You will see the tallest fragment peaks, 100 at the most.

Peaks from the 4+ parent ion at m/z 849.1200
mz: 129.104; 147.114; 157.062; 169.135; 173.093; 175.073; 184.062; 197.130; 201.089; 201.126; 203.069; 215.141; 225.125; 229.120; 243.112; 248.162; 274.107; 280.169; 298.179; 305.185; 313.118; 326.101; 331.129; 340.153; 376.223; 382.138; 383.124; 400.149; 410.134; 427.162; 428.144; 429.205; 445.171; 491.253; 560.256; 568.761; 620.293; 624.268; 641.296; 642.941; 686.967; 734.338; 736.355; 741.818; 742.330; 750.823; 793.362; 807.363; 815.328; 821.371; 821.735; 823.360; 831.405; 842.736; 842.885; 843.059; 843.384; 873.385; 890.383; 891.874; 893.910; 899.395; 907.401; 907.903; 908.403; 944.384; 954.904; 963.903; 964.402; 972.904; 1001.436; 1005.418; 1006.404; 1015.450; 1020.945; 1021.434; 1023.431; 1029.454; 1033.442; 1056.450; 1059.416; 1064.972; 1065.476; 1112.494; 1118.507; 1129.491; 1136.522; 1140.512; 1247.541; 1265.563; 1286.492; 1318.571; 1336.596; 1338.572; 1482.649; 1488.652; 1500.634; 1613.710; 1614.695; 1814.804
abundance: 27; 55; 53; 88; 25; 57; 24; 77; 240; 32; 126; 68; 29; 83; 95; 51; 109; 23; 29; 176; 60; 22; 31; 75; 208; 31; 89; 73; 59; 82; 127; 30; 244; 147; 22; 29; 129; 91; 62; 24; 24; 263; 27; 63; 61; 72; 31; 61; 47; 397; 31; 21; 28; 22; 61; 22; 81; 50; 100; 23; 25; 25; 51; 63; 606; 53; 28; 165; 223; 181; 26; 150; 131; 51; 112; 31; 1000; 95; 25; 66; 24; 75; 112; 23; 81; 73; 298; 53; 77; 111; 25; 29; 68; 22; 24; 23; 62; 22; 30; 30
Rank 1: SDAGNPVTMQESHTESESGLAELDSSNEDAGTK, 90%
Modified residues: none; Theoretical neutral mass: 3392.4434 Da; Precursor error: +2.2 ppm; Intensity explained: 80%; Bond coverage: 22 of 32; Protein match: Protein phosphatase 1B (PPM1B, O75688); Neutral mass: 3392.451 Da; Order not fixed by the main ion series: S1-D2, P6-V7, T8-M9, E11-S18
Annotated peaks: y1+ = 147.11, y2+ = 248.16, y3+ = 305.19, y4+ = 376.22, y5+ = 491.25, y6+ = 620.29, y7+ = 734.34, y8+ = 821.37, y9+ = 908.40, y10+ = 1023.43, y11+ = 1136.52, y11++ = 568.76, y12+ = 1265.56, y13+ = 1336.60, b2+ = 203.07, b3+ = 274.11, b4+ = 331.13, b5+ = 445.17, b7+ = 641.30, b9+ = 873.39, b10+ = 1001.44, b18++ = 944.38, b19++ = 972.90, b20++ = 1029.45, b21++ = 1064.97, b22++ = 1129.49, y1-H2O+ = 129.10, y9-H2O+ = 890.38, y10-H2O+ = 1005.42, y10-NH3+ = 1006.40, y11-H2O+ = 1118.51, y11-NH3++ = 560.26, y12-H2O+ = 1247.54, b4-H2O+ = 313.12, b5-H2O+ = 427.16, b5-NH3+ = 428.14, b7-NH3+ = 624.27, b17-H2O++ = 891.87, b19-H2O++ = 963.90, b19-NH3++ = 964.40, b20-NH3++ = 1020.95, b21-NH3++ = 1056.45, b29-H2O++ = 1500.63, a2+ = 175.07, internal PV-CO = 169.14, internal AE-CO = 173.09, internal PV = 197.13, internal AE = 201.09, internal VT = 201.13, internal LD = 229.12, internal AGN = 243.11, internal PVT-H2O = 280.17, internal PVT = 298.18, internal AELD = 429.21, b21++ isotope = 1065.48

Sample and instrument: organism=Homo sapiens. The fragmentation method was HCD.